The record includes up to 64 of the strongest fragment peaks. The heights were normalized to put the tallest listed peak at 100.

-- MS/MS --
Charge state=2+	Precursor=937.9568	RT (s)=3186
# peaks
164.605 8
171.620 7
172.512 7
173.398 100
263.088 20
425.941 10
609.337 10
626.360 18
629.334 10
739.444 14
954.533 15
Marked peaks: y2 263.088, b6 626.360, b7 739.444, b9 954.533
Suggested sequence: QALAEIISQVEALDMDE
Est. probability: 90%
Modifications: none
Molecular formula: C79H131N19O31S
Precursor mass error: +0.6 ppm
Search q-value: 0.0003
Protein match: Thioredoxin (trxC, A0A0D8FYM1)
Protein positions: 94-110
Precursor neutral mass: 1873.899 Da

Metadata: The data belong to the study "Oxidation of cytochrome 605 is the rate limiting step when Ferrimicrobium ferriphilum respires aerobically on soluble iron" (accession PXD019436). The biological source of the sample is Ferrimicrobium acidiphilum DSM 19497. Sample conditions: run type: fraction series; strain: DSM 19497; material: cells; fraction: basic reverse phase fraction 09. Cleaved with trypsin. The peptide ions were fragmented by HCD; the mass spectrometer was Orbitrap Fusion.